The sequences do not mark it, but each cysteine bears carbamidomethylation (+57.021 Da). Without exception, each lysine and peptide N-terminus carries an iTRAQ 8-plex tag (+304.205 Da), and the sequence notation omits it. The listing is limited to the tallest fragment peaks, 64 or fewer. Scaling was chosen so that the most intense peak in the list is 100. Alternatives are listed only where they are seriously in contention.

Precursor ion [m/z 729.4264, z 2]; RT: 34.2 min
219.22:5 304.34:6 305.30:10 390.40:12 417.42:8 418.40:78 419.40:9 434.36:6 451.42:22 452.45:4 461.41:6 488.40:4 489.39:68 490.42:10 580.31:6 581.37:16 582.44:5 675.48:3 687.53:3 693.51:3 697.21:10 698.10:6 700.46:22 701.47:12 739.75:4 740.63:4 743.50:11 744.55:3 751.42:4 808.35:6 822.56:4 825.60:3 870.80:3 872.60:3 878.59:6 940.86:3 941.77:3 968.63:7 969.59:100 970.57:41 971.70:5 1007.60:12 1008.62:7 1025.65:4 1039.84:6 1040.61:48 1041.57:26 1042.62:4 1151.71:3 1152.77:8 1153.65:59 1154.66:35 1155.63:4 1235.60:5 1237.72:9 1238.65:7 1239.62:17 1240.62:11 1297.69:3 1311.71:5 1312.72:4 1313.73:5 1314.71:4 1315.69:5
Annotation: 451.42 [y1 +K], 580.31 [y2 +E], 743.50 [y3 +Y], 872.60 [y4 +E], 969.59 [y5 +P], 1040.61 [y6 +A], 418.40 [b1 +L], 489.39 [b2 +A], 878.59 [b5 +PEY], 1007.60 [b6 +E], 434.36 [y1-17], 390.40 [a1], 461.41 [a2], 687.53 [a4], 419.40 [b1 isotope], 452.45 [y1 isotope], 490.42 [b2 isotope], 744.55 [y3 isotope], 970.57 [y5 isotope], 1008.62 [b6 isotope], 1041.57 [y6 isotope]
Shortlist: {"LAPEYEK": "firm, 99%"}
Modifications: only the fixed ones
Calculated mass: 1456.8387 Da
Protein: Protein disulfide-isomerase A4 (Pdia4, P38659)
Protein positions: 210-216
Measured neutral mass: 1456.838 Da

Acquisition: The sample derives from Rattus rattus. Experimental condition: material: INS-1E insulinoma cells; strain: INS-1E. Protease for the digest: trypsin. Instrument = LTQ Orbitrap Velos; fragmentation = CID. MS2 resolution: low (0.5 m/z tolerance).